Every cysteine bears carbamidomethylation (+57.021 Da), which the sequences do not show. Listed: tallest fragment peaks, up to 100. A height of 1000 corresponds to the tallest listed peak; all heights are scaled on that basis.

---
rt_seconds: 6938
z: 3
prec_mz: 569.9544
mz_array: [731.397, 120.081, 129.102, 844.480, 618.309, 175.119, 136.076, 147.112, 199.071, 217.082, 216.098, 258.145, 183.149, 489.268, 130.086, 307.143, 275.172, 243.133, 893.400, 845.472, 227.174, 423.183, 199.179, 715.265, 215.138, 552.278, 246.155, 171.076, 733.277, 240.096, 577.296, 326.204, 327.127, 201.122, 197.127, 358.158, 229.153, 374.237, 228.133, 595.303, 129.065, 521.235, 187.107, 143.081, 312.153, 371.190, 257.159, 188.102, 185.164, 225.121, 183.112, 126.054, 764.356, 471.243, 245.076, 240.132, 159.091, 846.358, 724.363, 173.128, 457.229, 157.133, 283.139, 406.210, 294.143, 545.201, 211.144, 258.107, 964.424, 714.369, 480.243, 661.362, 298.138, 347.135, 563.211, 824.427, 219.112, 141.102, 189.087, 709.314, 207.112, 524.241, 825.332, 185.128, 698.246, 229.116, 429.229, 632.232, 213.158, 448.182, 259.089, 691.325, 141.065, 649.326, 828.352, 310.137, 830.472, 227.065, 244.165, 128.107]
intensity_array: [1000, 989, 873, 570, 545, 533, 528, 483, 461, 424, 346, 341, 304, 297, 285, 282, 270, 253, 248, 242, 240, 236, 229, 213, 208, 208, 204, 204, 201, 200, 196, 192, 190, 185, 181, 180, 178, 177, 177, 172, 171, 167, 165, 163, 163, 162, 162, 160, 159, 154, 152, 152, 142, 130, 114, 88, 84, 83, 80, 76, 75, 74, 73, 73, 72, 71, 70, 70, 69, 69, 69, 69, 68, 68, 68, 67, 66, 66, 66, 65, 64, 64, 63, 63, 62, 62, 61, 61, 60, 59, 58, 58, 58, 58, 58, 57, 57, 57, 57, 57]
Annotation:
m/z 129.102: y1-H2O
m/z 130.086: y1-NH3
m/z 147.112: y1
m/z 188.102: a2
m/z 199.071: b2-NH3
m/z 216.098: b2
m/z 257.159: y2-H2O
m/z 258.145: y2-NH3
m/z 275.172: y2
m/z 347.135: b3
m/z 358.158: int(LED)
m/z 374.237: y3
m/z 448.182: b4
m/z 457.229: int(LEDV)
m/z 471.243: int(LLED)
m/z 489.268: y4
m/z 545.201: b5-H2O
m/z 563.211: b5
m/z 618.309: y5
m/z 632.232: b6-H2O
m/z 714.369: y6-NH3
m/z 731.397: y6
m/z 733.277: b7-H2O
m/z 844.480: y7
m/z 846.358: b8-H2O
Call: NTMTDSTILLEDVQK
Assignment confidence: 99%
Modified residues: none
Error: +1.0 ppm
Share of listed intensity explained: 38%
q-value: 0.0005
Source protein: Unconventional myosin-Va (Myo5a, Q99104)
Protein positions: 1287-1301
Neutral mass: 1706.841 Da
Stretches of unproven order: N1-T2, S6-I8

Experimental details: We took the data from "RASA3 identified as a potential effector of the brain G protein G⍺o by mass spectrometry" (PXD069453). Source organism: Mus musculus. Protease: trypsin. The measurements were made on Q Exactive Plus.